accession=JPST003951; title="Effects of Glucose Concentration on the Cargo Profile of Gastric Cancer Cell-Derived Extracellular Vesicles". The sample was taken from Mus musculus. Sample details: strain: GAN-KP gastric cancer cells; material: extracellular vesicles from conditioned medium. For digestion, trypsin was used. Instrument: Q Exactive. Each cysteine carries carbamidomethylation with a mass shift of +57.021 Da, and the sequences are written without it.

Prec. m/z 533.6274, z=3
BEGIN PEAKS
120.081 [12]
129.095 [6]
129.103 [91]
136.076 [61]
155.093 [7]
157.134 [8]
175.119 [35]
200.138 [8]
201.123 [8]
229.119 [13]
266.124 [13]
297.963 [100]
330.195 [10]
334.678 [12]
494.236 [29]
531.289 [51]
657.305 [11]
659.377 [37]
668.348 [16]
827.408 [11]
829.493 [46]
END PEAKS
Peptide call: HQVEYLGLKENIR (confident)
Molecular formula: C71H115N21O21; Bond coverage: 8 of 12; Protein: Unconventional myosin-Ie (Myo1e, E9Q634); Organism: Mus musculus; Neutral mass: 1597.860 Da
Matched peaks:
136.076  Imm-Y
175.119  y1+
201.123  int. VE-CO
229.119  int. VE
266.124  b2+
330.195  y5++
494.236  b4+
531.289  y4+
657.305  b5+
659.377  y5+
827.408  b7+
829.493  y7+